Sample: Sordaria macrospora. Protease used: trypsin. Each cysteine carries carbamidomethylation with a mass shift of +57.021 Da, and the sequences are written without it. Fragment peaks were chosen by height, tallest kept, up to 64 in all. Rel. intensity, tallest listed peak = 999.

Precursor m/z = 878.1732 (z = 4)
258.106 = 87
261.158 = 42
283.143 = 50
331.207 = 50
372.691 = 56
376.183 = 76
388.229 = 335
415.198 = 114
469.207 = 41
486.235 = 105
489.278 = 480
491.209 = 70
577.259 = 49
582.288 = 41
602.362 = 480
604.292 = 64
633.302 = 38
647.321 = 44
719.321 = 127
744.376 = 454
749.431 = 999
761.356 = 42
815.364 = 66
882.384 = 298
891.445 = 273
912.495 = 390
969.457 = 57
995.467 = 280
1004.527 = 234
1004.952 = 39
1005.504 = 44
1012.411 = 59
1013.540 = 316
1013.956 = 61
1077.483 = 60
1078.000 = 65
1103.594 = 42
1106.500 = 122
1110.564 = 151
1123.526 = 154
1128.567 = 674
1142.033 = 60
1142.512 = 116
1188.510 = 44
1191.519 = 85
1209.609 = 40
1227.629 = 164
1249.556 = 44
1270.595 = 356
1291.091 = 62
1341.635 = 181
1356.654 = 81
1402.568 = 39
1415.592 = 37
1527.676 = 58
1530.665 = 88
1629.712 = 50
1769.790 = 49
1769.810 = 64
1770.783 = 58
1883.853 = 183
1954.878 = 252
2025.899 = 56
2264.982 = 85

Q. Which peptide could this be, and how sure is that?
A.
- IGTFYGQTSDDWREINAAQEVDTYFITGGVR (almost certain, 99%)

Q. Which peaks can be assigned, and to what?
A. y3 (331.21), y4 (388.23), y5 (489.28), y6 (602.36), y7 (749.43), y8 (912.50), y9 (1013.54), y10 (1128.57), y11 (1227.63), y12 (1356.65), b5 (582.29), b13 (1527.68), b15 (1769.81), b16 (1883.85), b17 (1954.88), b18 (2025.90), b19(2+) (1077.48), b20(2+) (1142.03), y10-H2O (1110.56), y11-H2O (1209.61), b18-NH3(2+) (1004.95), b20-H2O (2264.98), b23-NH3(2+) (1291.09), internal QE (258.11), internal FI (261.16), internal GTFY (469.21)

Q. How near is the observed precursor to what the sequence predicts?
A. The m/z should be 878.1707 in theory, so the error is +2.9 ppm.

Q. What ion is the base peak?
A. For m/z 749.431, the assignment is y7: the last 7 residues (FITGGVR), charge 1+.

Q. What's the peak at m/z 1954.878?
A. Assignment for m/z 1954.878: b17, i.e. the first 17 residues (IGTFYGQTSDDWREINA), charge 1+.

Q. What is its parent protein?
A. Polyketide synthase (SMACR_03130, A0A8S9A1B2), residues 507 to 537; the same sequence is also encoded elsewhere (other genes: 1).